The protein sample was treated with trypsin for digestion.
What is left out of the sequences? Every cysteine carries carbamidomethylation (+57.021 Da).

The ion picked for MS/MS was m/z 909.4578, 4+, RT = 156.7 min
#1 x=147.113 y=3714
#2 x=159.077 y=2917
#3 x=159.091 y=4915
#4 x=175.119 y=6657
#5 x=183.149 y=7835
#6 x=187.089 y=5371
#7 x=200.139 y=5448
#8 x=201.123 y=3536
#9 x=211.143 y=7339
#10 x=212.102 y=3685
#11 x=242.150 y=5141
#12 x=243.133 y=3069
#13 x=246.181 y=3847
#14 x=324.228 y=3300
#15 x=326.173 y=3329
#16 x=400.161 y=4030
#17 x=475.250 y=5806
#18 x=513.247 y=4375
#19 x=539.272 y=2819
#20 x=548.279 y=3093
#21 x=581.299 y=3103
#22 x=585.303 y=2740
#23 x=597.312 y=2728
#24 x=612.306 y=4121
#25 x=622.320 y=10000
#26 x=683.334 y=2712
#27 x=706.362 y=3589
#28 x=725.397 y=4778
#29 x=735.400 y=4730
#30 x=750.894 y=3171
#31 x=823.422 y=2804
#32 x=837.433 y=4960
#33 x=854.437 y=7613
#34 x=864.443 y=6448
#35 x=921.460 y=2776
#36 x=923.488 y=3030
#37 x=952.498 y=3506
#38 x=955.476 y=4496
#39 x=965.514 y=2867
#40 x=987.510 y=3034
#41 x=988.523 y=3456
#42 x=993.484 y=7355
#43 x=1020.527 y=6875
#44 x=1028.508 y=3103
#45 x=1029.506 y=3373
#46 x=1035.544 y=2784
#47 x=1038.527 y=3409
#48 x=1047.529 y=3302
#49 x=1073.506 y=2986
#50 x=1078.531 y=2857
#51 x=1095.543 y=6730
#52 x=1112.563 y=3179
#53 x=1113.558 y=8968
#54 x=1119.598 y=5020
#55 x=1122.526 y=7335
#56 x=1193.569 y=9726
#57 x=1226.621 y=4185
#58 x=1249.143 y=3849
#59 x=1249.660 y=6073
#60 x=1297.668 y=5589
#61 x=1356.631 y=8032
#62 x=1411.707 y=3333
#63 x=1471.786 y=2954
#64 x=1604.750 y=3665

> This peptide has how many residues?
The peptide is 32 residues long.

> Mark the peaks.
y5 (622.320), y10 (1193.569), b10 (1113.558), y11 (1356.631), int(PI-CO) (183.149), b7 (854.437), y8 (993.484), int(PI) (211.143), y9 (1122.526), b10-H2O (1095.543), y7 (864.443), y4 (475.250), b12 (1297.668), int(IQ) (242.150), b6 (725.397), y6 (735.400), b8 (955.476), b4 (513.247), b11 (1226.621), b5 (612.306), b3 (400.161), y2 (246.181), y1 (147.113), int(NP) (212.102), y13 (1604.750), b13^2 (706.362), b9-H2O (1038.527), b13 (1411.707), int(PII) (324.228), y19^2 (1112.563), y17^2 (1028.508), b10-H2O^2 (548.279), int(IE) (243.133), int(TG) (159.077)

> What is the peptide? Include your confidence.
FDHIVIETTGLANPAPIIQTFYAEEEIFNDVK
Probability correct: 90%

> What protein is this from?
CobW C-terminal domain-containing protein (At1g80480, A0A654ESB2), residues 176 to 207 (shared; other genes: 2).

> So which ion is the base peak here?
m/z 622.320 is assigned as y5, that is, the last 5 residues (FNDVK), charge 1+.